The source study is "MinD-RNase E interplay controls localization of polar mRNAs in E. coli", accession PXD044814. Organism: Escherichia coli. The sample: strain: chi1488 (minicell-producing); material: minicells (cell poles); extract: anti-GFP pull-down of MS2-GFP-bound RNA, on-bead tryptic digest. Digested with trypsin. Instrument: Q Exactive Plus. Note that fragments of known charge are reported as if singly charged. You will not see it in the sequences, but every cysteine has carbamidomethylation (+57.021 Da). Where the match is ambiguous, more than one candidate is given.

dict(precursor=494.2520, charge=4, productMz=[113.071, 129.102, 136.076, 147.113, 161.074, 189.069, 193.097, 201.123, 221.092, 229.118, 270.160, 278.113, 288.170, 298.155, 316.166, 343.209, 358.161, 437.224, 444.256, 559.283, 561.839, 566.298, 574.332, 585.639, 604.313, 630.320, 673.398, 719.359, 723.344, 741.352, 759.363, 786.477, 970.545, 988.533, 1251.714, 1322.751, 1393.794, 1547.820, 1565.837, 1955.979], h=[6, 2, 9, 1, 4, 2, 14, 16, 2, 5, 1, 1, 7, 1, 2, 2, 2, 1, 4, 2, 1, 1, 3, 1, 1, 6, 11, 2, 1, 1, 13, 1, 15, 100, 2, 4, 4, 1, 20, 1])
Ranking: {"GYGMGDAAEGKNIAHQVKK": 0.90}
Formula: C84H136N26O27S | From protein: Pyruvate dehydrogenase E1 component (aceE, P0AFG9) | Species: Escherichia coli | Neutral mass: 1972.979 Da | Order not fixed by the main ion series: G1-Y2, G5-D6, G10-K18
Annotated peaks:
  1565.837 y15
  193.097 a2
  136.076 imm. Y
  1393.794 y13
  1322.751 y12
  129.102 y1-H2O
  221.092 b2
  1251.714 y11
  278.113 b3
  566.298 y16 3+
  1547.820 y15-H2O
  147.113 y1
  561.839 y10 2+